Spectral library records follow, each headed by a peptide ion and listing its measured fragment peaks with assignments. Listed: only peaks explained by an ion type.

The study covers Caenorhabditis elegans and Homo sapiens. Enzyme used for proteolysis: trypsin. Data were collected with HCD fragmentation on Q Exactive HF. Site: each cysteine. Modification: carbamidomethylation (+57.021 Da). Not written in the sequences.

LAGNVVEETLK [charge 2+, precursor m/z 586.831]
(84.045,8.3) = imm. E-H2O
(84.082,9.5) = imm. K-NH3
(86.097,100.0) = imm. L/I
(129.103,26.9) = y1-H2O
(130.087,11.9) = y1-NH3
(147.113,42.7) = y1
(157.134,47.2) = a2
(185.129,49.4) = b2
(214.155,19.4) = a3
(242.151,8.9) = b3
(242.186,6.8) = y2-H2O
(260.197,52.7) = y2
(619.333,7.9) = y5
(718.401,12.6) = y6
(988.534,11.1) = y9
Confidence: 0.99

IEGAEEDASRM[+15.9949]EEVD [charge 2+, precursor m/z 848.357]
(129.066,10.2) = GA internal
(134.045,9.2) = y1
(201.087,13.0) = AE internal
(215.139,100.0) = a2
(233.113,17.5) = y2
(240.097,9.6) = EGA-H2O internal
(243.134,74.2) = b2
(258.109,19.8) = EGA internal
(259.092,10.4) = EE internal
(300.155,52.0) = b3
(343.197,11.8) = a4
(371.191,12.8) = b4
(387.150,18.4) = EGAE internal
(817.367,10.2) = y7-CH4SO
(881.362,10.2) = y7
(952.395,15.7) = y8
(1003.428,14.8) = y9-CH4SO
(1067.428,16.9) = y9
(1132.471,19.5) = y10-CH4SO
(1196.468,18.1) = y10
(1261.516,20.4) = y11-CH4SO
(1325.516,19.8) = y11
(1389.570,36.4) = y13-CH4SO
(1453.578,32.1) = y13
(1463.583,9.9) = b13
Confidence: 0.99

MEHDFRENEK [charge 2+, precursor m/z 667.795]
(102.056,11.2) = imm. E
(104.053,22.0) = imm. M
(110.072,80.2) = imm. H
(129.103,60.8) = y1-H2O
(130.087,30.1) = y1-NH3
(147.113,83.3) = y1
(233.094,23.4) = a2
(253.094,25.1) = HD internal
(258.146,14.0) = y2-H2O
(267.109,9.7) = EH internal
(398.152,14.2) = b3
(528.745,17.7) = y8-H2O(2+)
(537.753,100.0) = y8(2+)
(593.270,16.6) = y9-H2O(2+)
(602.279,17.7) = y9(2+)
(658.789,10.6) = precursor-H2O(2+)
(659.269,10.3) = precursor-NH3(2+)
(822.415,40.6) = y6
(937.436,34.2) = y7
(1074.496,19.3) = y8
Confidence: 0.99